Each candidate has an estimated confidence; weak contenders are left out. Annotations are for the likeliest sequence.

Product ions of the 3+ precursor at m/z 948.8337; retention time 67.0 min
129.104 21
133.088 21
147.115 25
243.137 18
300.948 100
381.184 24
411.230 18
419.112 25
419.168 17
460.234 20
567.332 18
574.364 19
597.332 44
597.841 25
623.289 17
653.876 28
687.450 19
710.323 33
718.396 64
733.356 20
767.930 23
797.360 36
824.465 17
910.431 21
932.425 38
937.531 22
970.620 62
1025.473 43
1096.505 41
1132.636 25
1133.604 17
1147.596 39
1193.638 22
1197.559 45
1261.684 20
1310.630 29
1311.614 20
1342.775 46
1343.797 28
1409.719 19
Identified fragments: b13++ at 718.396 | y12 at 1197.559 | b11++ at 597.332 | y10 at 1025.473 | y11 at 1096.505 | y8 at 797.360 | y7 at 710.323 | y13 at 1310.630 | b12++ at 653.876 | y1 at 147.115 | y3 at 381.184 | b14++ at 767.930 | b9 at 937.531 | b11 at 1193.638 | y1-H2O at 129.104 | y9 at 910.431 | y8-CH4SO at 733.356 | y14 at 1409.719 | int(LE) at 243.137 | y6 at 623.289 | b15++ at 824.465
Proposed peptides:
1. INLAHGALFQQLEVLTADLSSGNASM[Oxidation]K: secure, 99%
Modifications: oxidation on M26 | Elemental formula: C123H202N34O41S | Theoretical neutral mass: 2843.4487 Da | Precursor error: +10.7 ppm | Share of listed intensity explained: 52% | Organism: Carnobacterium divergens | Observed mass: 2843.479 Da | Order taken from the database: I1-F9, G22-A24, S25-M26

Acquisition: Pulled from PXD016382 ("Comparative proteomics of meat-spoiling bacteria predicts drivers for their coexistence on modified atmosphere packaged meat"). Sample conditions: material: bacterial cells; medium: meat simulation medium; time: exponential growth phase. Proteolysis was carried out with trypsin. Note that the data were acquired on Q Exactive HF-X with HCD fragmentation.